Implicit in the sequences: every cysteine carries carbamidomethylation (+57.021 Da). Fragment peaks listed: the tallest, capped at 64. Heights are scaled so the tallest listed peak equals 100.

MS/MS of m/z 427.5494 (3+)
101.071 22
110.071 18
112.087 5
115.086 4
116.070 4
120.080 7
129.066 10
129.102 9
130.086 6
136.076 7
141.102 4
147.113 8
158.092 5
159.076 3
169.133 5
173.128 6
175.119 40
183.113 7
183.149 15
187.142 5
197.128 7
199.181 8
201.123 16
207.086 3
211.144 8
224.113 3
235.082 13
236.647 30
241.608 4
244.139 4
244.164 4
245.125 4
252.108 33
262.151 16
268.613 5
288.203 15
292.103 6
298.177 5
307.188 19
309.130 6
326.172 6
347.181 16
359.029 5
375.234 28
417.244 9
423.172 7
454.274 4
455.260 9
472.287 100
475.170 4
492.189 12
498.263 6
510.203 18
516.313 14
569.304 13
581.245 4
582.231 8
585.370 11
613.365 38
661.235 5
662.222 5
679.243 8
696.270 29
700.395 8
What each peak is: y1 (175.119) | y2 (262.151) | y3 (375.234) | y4 (472.287) | y4++ (236.647) | y5 (585.370) | y6 (700.395) | b2 (252.108) | b3 (309.130) | b4 (423.172) | b5 (510.203) | b6 (581.245) | b7 (696.270) | y1-NH3 (158.092) | y2-H2O (244.139) | y2-NH3 (245.125) | y4-H2O (454.274) | y4-NH3 (455.260) | b2-NH3 (235.082) | b3-NH3 (292.103) | b5-H2O (492.189) | b7-NH3 (679.243) | a2 (224.113) | internal-SA (159.076) | internal-LS-CO (173.128) | internal-LS-H2O (183.113) | internal-LP-CO (183.149) | internal-LS (201.123) | internal-LP (211.144) | internal-PLS (298.177) | internal-DLP (326.172) | immonium H (110.071) | immonium R-NH3 (112.087)
Proposed sequence: NHGNSADLPLSR - 0.99
Elemental formula: C52H85N19O19 | Theoretical neutral mass: 1279.6269 Da | Matched intensity: 64% | Cleavages seen: 10 of 11 | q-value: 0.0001 | Order taken from the database: N1-H2

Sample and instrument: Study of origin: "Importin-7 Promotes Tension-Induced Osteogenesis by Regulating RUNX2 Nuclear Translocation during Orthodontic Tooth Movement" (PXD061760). Organism(s): Rattus norvegicus. The sample: material: bone marrow mesenchymal stem cells (lysate); pull-down: anti-IPO7 antibody; extract: immunoprecipitate. enzyme=trypsin. Mass spectrometer used: Q Exactive. Charge deconvolution was applied to those fragments whose charge was readable.